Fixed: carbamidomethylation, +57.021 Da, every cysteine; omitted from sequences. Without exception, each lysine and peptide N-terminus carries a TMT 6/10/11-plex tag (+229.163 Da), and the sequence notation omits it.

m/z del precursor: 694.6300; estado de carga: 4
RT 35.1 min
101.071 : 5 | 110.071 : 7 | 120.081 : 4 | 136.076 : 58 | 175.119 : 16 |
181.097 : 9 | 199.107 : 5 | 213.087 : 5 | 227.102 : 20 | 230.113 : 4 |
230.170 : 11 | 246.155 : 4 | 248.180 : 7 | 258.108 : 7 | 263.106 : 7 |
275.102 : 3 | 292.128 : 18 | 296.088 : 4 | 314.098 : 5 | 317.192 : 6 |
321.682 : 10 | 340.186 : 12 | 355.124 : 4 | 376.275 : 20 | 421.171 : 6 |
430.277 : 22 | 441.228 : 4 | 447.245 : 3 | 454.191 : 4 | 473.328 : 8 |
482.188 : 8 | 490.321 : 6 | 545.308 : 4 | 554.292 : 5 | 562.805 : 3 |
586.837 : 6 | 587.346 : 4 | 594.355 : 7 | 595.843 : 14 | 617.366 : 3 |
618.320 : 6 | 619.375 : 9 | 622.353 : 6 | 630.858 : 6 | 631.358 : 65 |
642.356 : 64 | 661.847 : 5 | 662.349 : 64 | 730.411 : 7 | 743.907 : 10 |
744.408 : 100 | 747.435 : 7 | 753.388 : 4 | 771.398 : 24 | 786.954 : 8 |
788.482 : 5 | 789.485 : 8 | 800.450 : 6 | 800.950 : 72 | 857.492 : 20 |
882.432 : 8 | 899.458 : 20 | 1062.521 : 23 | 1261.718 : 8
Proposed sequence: KTGQESTAPELIYQEPDLAAR
Confidence: 0.99
Could also be: nothing close
Modified residues: only the fixed ones | Molecular formula: C116[13C]8H201N29[15N]2O40 | Monoisotopic mass: 2774.4856 Da | Error: +1.9 ppm | Intensity explained: 71% | Bond coverage: 13 of 20 | Neutral mass: 2774.491 Da
Fragment annotation:
175.119 y1 +R
246.155 y2 +A
317.192 y3 +A
430.277 y4 +L
545.308 y5 +D
642.356 y6 +P
321.682 y6 2+
771.398 y7 +E
899.458 y8 +Q
1062.521 y9 +Y
595.843 b7 2+
1261.718 b8 +A
631.358 b8 2+
744.408 b10 2+ +PE
800.950 b11 2+ +L
857.492 b12 2+ +I
753.388 y7-H2O
882.432 y8-NH3
441.228 y8-H2O 2+
586.837 b7-H2O 2+
622.353 b8-H2O 2+
199.107 internal PE-CO
213.087 internal PD
227.102 internal PE
230.113 internal QE-CO
258.108 internal QE
292.128 internal YQ
340.186 internal PEL
421.171 internal YQE
101.071 imm. Q
136.076 imm. Y
230.170 cleaved tag

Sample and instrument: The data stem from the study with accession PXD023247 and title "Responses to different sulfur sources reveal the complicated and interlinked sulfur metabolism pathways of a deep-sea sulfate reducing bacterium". The material is from Oceanidesulfovibrio marinus. Recorded for this sample: run type: fraction series; strain: CS1; material: cells. Cleavage enzyme: trypsin. The instrument in this experiment was Q Exactive Plus; ions were fragmented by HCD.